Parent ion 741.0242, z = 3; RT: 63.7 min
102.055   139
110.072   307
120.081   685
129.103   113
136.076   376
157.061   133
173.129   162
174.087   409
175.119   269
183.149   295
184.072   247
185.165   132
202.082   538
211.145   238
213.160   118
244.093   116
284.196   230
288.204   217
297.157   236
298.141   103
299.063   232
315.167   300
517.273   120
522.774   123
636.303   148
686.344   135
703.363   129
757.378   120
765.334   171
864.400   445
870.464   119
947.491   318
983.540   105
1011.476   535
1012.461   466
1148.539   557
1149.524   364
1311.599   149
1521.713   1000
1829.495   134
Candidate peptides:
- NSIAAGGEPLYHFVEVMAC[+57.0215]R (confidence 99%)
Mods: carbamidomethylation on C19
Theoretical neutral mass: 2220.0456 Da
Mass error: +2.3 ppm
Bond coverage: 10 of 19
Protein: Hydrogenase, Fe-only (TPE_0919, S5ZTE2)
Precursor neutral mass: 2220.051 Da
Fragment annotation:
Imm-E 102.055
Imm-H 110.072
Imm-F 120.081
Imm-Y 136.076
a2 174.087
y1 175.119
internal PL-CO 183.149
b2-H2O 184.072
b2 202.082
internal PL 211.145
internal GGE 244.093
b3-H2O 297.157
b3-NH3 298.141
b3 315.167
y5 636.303
y6 765.334
y7 864.400
y8 1011.476
y9 1148.539
y10 1311.599
y12 1521.713

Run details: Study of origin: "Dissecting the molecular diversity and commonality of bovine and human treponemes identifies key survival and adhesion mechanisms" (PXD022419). Sample details: organism: Treponema pedis; material: cell pellet. enzyme=trypsin. Which instrument? Q Exactive.